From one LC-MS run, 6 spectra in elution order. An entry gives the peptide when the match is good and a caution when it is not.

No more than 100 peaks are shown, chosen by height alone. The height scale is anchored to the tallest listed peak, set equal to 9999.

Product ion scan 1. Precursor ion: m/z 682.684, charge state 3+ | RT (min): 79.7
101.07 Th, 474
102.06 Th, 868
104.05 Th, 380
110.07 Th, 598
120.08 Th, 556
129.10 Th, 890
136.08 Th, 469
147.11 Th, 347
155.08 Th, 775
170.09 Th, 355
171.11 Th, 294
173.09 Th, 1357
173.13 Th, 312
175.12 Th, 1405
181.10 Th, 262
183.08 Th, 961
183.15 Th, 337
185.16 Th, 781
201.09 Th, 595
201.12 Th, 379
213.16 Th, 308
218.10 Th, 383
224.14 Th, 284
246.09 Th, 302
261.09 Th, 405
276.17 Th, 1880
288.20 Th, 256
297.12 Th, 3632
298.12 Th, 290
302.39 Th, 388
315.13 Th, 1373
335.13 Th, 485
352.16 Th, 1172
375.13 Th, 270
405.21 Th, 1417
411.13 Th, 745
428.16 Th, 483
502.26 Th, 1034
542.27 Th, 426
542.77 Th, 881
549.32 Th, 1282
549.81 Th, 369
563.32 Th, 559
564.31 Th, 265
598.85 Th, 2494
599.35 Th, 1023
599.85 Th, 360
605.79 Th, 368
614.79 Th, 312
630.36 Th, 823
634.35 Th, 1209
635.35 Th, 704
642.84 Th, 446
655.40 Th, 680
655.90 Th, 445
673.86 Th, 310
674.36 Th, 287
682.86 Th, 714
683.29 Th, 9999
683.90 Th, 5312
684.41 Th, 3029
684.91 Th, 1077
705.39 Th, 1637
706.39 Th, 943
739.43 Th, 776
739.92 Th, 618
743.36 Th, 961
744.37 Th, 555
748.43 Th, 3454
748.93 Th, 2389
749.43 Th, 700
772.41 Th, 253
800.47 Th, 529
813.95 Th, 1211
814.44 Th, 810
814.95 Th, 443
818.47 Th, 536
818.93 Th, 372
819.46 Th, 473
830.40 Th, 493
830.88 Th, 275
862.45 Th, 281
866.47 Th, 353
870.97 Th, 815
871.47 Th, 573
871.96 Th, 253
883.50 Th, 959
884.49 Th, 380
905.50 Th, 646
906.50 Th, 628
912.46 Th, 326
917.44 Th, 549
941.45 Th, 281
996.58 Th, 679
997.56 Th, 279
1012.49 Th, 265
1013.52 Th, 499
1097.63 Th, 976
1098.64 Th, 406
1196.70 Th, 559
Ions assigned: y1 (175.12) | y2 (276.17) | y5 (563.32) | y6 (634.35) | y7 (705.39) | y8 (818.47) | y9 (905.50) | b6 (743.36) | b8 (941.45) | b9 (1012.49) | b11 2+ (614.79) | y8-H2O (800.47) | b11-H2O 2+ (605.79) | immonium Q (101.07) | immonium E (102.06) | y5 13C (564.31) | y6 13C (635.35) | y7 13C (706.39) | b6 13C (744.37) | y8 13C (819.46) | y9 13C (906.50)
Likeliest peptide: LRETQDPTAQ(deam)SLAASLSTR [fairly high, 85%]; else another sequence or form [very low, 15%]

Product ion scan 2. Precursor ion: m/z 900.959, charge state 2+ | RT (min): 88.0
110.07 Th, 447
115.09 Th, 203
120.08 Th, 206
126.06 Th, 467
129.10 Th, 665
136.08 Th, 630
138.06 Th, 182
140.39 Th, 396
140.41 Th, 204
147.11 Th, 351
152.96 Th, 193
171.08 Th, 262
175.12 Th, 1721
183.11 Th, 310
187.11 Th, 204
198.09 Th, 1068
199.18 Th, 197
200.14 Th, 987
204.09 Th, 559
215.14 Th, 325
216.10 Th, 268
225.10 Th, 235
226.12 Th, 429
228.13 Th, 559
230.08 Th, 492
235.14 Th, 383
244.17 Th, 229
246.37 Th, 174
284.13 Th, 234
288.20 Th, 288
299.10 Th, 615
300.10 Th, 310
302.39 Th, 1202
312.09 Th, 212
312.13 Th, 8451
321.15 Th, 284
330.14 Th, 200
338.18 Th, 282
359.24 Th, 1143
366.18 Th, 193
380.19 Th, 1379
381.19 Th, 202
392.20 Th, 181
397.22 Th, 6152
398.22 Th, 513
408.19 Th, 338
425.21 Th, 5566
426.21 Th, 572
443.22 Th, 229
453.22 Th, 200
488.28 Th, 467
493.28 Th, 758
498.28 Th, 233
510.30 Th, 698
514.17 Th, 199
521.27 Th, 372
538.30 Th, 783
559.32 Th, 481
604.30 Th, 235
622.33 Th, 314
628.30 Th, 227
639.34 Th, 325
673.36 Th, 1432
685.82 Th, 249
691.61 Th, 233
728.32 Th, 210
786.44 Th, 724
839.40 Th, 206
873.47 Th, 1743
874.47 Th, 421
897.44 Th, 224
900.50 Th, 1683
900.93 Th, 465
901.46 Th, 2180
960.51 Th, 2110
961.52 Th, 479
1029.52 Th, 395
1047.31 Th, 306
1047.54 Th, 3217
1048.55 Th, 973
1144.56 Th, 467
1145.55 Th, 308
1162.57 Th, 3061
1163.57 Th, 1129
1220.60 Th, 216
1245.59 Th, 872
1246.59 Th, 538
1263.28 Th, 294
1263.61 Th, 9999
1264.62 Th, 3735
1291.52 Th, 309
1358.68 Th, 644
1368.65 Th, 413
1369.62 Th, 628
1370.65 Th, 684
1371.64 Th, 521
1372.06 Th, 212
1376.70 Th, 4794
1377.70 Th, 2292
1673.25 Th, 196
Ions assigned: no ion series assigned
Likeliest peptide: no reliable match

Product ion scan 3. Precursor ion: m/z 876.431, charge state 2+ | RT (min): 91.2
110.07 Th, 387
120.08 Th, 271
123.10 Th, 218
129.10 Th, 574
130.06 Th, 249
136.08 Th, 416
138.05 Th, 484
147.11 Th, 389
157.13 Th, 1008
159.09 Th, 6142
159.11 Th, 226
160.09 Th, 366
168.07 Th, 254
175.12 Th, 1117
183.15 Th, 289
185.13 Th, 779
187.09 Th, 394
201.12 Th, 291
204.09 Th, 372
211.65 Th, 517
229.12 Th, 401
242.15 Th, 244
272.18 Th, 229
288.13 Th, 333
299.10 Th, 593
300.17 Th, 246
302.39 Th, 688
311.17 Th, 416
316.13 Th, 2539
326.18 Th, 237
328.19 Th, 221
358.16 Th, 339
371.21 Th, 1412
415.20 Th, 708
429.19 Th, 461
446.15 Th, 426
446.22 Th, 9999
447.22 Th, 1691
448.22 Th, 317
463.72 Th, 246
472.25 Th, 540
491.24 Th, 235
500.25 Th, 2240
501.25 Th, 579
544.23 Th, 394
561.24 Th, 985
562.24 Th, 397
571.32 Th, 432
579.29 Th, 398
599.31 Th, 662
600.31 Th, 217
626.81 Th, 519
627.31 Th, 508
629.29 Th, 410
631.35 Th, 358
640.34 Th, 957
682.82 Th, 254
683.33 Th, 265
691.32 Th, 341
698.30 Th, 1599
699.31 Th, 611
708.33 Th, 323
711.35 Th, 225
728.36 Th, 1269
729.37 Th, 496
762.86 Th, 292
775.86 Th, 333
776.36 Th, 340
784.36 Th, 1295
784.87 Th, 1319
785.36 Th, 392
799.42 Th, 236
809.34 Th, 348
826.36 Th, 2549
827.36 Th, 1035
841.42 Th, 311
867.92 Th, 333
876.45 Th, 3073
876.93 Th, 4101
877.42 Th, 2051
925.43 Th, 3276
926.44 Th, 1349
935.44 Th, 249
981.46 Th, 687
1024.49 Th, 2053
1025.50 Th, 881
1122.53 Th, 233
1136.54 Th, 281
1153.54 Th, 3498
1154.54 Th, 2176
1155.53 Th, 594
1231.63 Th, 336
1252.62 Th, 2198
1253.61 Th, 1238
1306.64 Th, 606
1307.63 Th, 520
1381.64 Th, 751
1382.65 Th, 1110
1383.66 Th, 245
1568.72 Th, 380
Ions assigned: y1 (175.12) | y3 (446.22) | y4 (561.24) | y5 (698.30) | y6 (826.36) | y7 (925.43) | y8 (1024.49) | y9 (1153.54) | y10 (1252.62) | y10 2+ (626.81) | y11 (1381.64) | y11 2+ (691.32) | y12 2+ (784.36) | b2 (185.13) | b3 (371.21) | b4 (500.25) | b5 (599.31) | b6 (728.36) | b11 (1306.64) | y3-NH3 (429.19) | y6-NH3 (809.34) | y11-NH3 2+ (682.82) | y12-NH3 2+ (775.86) | a2 (157.13) | a4 (472.25) | a5 (571.32) | prec-NH3 2+ (867.92) | int(EV-CO) (201.12) | int(EV) (229.12) | int(LW-CO) (272.18) | int(WE-CO) (288.13) | int(LW) (300.17) | int(WE) (316.13) | int(VEV) (328.19) | int(EVE) (358.16) | int(WEV) (415.20) | int(WEVE) (544.23) | immonium H (110.07) | immonium W (159.09) | immonium W 13C (160.09) | y3 13C (447.22) | b4 13C (501.25) | y4 13C (562.24) | b5 13C (600.31) | y10 2+ 13C (627.31) | y11-NH3 2+ 13C (683.33) | y5 13C (699.31) | b6 13C (729.37) | y12-NH3 2+ 13C (776.36) | y12 2+ 13C (784.87) | y12 2+ 13C2 (785.36) | y6 13C (827.36) | y7 13C (926.44) | y8 13C (1025.50) | y9 13C (1154.54) | y9 13C2 (1155.53) | y10 13C (1253.61) | b11 13C (1307.63) | y11 13C (1382.65) | y11 13C2 (1383.66)
Likeliest peptide: ALWEVEVVQHDPC(pam)R [medium, 75%]; else another sequence or form [very low, 25%]

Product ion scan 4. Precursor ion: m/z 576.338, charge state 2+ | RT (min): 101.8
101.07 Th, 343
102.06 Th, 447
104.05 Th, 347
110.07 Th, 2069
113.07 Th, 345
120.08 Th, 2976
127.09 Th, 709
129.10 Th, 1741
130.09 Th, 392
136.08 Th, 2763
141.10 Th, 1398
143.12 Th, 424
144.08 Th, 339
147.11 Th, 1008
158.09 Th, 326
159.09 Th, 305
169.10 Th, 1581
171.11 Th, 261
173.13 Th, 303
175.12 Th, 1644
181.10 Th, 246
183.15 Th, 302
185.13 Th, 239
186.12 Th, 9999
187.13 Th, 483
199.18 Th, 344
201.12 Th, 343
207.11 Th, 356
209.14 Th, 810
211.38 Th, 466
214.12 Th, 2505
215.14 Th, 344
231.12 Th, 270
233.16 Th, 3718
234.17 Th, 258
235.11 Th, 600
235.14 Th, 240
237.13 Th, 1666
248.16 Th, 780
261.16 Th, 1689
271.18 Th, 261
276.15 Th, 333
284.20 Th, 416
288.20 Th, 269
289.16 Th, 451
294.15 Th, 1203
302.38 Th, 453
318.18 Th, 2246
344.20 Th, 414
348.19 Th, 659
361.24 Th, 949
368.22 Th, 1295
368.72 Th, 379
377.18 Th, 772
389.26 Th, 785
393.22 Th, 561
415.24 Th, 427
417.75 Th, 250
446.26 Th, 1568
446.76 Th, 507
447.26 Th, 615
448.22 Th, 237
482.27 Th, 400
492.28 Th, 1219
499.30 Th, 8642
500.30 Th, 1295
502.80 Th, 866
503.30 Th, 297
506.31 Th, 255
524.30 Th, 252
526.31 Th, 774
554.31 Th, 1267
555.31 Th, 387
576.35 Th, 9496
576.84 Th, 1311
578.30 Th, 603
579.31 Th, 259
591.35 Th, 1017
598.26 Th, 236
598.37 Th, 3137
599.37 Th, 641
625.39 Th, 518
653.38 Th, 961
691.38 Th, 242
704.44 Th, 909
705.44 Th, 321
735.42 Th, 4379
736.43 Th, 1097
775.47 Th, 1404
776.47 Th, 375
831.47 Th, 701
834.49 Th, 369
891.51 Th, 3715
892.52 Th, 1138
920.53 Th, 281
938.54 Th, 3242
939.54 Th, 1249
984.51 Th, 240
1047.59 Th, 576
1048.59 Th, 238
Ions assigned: y1 (175.12) | y5 (499.30) | y6 (598.37) | y7 (735.42) | y7 2+ (368.22) | y8 (834.49) | y8 2+ (417.75) | y9 (891.51) | y9 2+ (446.26) | y10 2+ (502.80) | b2 (261.16) | b3 (318.18) | b5 (554.31) | b6 (653.38) | b9 (920.53) | y1-NH3 (158.09) | y5-NH3 (482.27) | a2 (233.16) | a5 (526.31) | a6 (625.39) | int(IG-CO) (143.12) | int(IG) (171.11) | int(VH-CO) (209.14) | int(VH) (237.13) | int(GVH) (294.15) | int(GVHV) (393.22) | immonium H (110.07) | immonium F (120.08) | a2 13C (234.17) | y7 2+ 13C (368.72) | y9 2+ 13C (446.76) | y5 13C (500.30) | y10 2+ 13C (503.30) | b5 13C (555.31) | y6 13C (599.37) | y7 13C (736.43) | y9 13C (892.52)
Likeliest peptide: FIGVHVPLGGR [high, 99%]

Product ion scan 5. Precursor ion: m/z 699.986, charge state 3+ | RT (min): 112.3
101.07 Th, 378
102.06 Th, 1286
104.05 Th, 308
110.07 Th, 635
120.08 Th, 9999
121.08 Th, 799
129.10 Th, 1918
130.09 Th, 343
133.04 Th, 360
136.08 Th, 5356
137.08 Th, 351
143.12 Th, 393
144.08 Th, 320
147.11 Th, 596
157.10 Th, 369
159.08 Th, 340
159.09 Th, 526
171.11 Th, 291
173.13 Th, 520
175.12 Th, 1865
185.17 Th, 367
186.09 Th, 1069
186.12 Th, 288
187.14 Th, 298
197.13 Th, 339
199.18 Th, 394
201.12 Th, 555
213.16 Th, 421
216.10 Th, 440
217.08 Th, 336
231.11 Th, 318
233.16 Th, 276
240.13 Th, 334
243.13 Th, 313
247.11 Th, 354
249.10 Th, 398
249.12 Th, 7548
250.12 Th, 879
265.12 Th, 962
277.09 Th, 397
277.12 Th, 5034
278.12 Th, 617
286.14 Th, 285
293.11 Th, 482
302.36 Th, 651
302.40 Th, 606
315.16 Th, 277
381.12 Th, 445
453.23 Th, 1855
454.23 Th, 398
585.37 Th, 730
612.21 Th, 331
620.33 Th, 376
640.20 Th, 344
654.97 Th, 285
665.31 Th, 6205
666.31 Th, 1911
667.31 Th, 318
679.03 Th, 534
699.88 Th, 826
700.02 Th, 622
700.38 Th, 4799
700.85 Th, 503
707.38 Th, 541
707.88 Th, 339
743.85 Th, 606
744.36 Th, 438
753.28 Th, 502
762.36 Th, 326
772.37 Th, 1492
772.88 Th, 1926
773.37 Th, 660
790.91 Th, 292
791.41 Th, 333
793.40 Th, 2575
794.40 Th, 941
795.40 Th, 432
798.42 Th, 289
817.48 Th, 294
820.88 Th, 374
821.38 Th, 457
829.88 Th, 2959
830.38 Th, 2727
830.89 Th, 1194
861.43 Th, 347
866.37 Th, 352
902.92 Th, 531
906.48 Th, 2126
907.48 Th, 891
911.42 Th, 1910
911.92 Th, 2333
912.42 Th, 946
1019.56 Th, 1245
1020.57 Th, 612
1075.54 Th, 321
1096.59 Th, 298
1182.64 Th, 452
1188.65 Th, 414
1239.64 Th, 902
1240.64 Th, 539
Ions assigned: no ion series assigned
Likeliest peptide: unidentified

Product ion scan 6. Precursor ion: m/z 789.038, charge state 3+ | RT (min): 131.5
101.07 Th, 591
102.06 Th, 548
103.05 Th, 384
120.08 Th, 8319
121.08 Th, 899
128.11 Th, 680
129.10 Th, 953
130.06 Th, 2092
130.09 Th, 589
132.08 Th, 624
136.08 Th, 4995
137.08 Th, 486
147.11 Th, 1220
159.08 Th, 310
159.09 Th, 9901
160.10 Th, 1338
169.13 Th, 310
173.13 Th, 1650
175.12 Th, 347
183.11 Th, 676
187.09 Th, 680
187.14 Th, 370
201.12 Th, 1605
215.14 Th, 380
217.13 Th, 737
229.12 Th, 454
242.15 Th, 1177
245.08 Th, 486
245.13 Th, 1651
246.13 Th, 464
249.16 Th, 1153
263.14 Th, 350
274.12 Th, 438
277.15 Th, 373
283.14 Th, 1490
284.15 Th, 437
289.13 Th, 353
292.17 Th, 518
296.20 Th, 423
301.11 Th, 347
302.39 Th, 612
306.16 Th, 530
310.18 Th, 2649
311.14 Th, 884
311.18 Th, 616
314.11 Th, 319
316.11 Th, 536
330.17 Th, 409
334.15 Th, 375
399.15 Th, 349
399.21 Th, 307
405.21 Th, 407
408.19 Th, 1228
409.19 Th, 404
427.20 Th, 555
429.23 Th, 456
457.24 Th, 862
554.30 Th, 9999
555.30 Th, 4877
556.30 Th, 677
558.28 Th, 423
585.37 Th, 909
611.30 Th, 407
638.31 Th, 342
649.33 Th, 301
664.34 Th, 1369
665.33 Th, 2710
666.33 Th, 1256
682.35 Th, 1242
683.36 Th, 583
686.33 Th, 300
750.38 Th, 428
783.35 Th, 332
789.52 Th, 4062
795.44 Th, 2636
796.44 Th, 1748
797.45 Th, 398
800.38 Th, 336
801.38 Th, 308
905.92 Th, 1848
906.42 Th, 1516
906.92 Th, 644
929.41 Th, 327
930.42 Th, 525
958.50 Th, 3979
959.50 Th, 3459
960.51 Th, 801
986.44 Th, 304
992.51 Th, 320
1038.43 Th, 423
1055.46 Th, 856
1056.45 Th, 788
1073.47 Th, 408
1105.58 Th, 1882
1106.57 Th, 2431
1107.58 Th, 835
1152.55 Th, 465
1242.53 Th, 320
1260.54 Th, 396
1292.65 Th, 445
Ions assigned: y1 (147.11) | y2 (310.18) | y3 (457.24) | y4 (554.30) | y5 (682.35) | y6 (795.44) | y7 (958.50) | y8 (1105.58) | b2 (201.12) | b4 (429.23) | b5 (558.28) | b7 (686.33) | b8 (800.38) | b9 (929.41) | b10 (986.44) | b11 (1073.47) | y1-H2O (129.10) | y1-NH3 (130.09) | y2-H2O (292.17) | y5-NH3 (665.33) | b2-H2O (183.11) | b3-H2O (296.20) | b6-H2O (611.30) | b8-NH3 (783.35) | b11-H2O (1055.46) | b12-NH3 (1242.53) | a2 (173.13) | int(TL-CO) (187.14) | int(TL) (215.14) | int(PF-CO) (217.13) | int(LD) (229.12) | int(IQ) (242.15) | int(DE) (245.08) | int(PF) (245.13) | int(SW-CO) (246.13) | int(YI-CO) (249.16) | int(SW) (274.12) | int(YI) (277.15) | int(FY-CO) (283.14) | int(GNE) (301.11) | int(WF-CO) (306.16) | int(FY) (311.14) | int(DEA) (316.11) | int(TLD) (330.17) | int(WF) (334.15) | int(YIQ) (405.21) | int(PFY) (408.19) | immonium Q (101.07) | immonium E (102.06) | immonium F (120.08) | immonium Y (136.08) | immonium W (159.09) | immonium F 13C (121.08) | immonium Y 13C (137.08) | immonium W 13C (160.10) | int(FY-CO) 13C (284.15) | y2 13C (311.18) | int(PFY) 13C (409.19) | y4 13C (555.30) | y4 13C2 (556.30) | y5-NH3 13C (666.33) | y5 13C (683.36) | y6 13C (796.44) | y6 13C2 (797.45) | b8 13C (801.38) | b9 13C (930.42) | y7 13C (959.50) | y7 13C2 (960.51) | b11-H2O 13C (1056.45) | y8 13C (1106.57) | y8 13C2 (1107.58)
Likeliest peptide: VTLDEAGNEGSWFYIQPFYK selected as M+1 [very low, 35%]; else VTLDEAGN(deam)EGSWFYIQPFYK [very low, 5%]; else another sequence or form [low, 60%]

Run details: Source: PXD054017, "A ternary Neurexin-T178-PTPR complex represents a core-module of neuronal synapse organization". Species listed for the study: Mus musculus and Rattus norvegicus. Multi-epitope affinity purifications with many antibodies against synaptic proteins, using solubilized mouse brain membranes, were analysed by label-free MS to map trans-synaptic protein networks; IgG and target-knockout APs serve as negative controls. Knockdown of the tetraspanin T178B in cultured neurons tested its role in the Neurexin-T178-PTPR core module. Brain or neuron membrane fractions solubilized in CL-91, affinity-purified, run briefly on SDS-PAGE, lanes cut in two sections, in-gel trypsin digest; nanoLC C18, acetic acid/acetonitrile gradient, Orbitrap Elite (CID top10) or Q Exactive HF-X (HCD top25), positive mode. Conditions of this sample: material: brain membrane fraction; treatment: none (input membranes); method: Q Exactive HF-X, HCD top25. Proteolytic enzyme: trypsin. Peptides were fragmented with HCD.